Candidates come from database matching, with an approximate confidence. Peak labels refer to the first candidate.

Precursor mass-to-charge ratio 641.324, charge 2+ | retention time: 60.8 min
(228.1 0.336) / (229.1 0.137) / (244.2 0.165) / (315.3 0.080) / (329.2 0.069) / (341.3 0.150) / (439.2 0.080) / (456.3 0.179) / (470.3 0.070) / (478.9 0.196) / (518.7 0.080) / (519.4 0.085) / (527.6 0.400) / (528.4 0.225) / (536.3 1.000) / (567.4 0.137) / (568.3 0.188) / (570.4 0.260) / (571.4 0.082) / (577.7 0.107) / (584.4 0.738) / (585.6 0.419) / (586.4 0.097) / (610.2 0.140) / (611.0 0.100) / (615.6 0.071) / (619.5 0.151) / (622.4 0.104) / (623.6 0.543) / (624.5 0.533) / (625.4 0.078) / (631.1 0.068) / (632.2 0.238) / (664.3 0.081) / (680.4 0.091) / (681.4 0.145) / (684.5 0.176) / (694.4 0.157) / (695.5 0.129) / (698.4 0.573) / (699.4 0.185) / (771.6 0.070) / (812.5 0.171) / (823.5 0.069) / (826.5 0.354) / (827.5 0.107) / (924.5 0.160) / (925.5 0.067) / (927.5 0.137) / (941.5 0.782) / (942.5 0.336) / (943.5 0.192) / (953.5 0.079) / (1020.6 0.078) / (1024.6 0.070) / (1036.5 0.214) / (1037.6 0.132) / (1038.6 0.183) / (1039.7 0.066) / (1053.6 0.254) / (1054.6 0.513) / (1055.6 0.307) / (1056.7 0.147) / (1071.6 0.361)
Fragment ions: 456.3 y4; 584.4 y5 +K; 827.5 y7 +EN; 478.9 y8++ +E; 1053.6 y9 +P; 527.6 y9++; 229.1 b2 +EV; 826.5 b7; 1020.6 b9 +PP; 244.2 y2-H2O; 341.3 y3-H2O; 567.4 y5-NH3; 1036.5 y9-NH3; 680.4 b6-H2O; 681.4 b6-NH3; 698.4 y6 or b6; 632.2 precursor-H2O++; 1037.6 y9-NH3 M+1
Candidate: EVPEENKPPSR
Confidence: 0.99
Close rivals: none in contention
Chemical formula: C54H88N16O20 | Backbone bonds with an ion: 6 of 10 | Order not shown by the fragments: E1-V2, E5-N6, S10-R11

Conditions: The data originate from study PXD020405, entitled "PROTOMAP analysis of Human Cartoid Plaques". The sample is from Homo sapiens. Experimental condition: material: carotid atherosclerotic plaque tissue; clinical group: carotid atherosclerosis; method: SDS-PAGE in-gel tryptic digest, label-free LC-MS/MS; fraction: gel band 7. The protease here was trypsin. Fragmentation was carried out by CID. Expect fragment mass errors of up to 0.5 m/z.